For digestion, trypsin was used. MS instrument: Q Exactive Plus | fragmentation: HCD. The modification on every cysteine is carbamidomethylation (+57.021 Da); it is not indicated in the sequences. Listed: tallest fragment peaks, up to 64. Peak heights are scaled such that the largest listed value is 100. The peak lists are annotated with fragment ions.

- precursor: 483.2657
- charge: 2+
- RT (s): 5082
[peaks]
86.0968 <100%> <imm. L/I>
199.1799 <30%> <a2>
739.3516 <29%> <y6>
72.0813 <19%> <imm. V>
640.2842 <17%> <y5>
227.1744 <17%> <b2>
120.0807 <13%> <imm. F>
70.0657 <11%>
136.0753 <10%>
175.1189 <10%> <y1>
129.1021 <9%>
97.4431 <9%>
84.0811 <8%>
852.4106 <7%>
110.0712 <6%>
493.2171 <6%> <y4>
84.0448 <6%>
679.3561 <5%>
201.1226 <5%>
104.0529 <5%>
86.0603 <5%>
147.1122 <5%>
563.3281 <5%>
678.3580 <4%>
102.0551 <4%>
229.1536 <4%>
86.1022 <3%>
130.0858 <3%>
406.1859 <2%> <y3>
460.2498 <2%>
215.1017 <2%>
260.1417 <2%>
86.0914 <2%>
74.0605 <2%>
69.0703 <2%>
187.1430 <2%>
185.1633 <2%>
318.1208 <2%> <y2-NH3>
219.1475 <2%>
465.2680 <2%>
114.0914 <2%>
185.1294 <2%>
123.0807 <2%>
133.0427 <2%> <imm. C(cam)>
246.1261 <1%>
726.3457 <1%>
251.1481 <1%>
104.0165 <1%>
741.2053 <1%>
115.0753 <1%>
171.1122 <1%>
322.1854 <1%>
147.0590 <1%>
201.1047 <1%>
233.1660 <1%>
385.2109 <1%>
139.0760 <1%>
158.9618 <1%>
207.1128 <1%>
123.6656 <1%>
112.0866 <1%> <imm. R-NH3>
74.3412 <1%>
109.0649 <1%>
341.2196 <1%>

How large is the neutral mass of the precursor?
The m/z less the proton mass (1.00728), all multiplied by 2, is 964.517 Da.

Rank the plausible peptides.
#1 IIVFSACR, probability 99%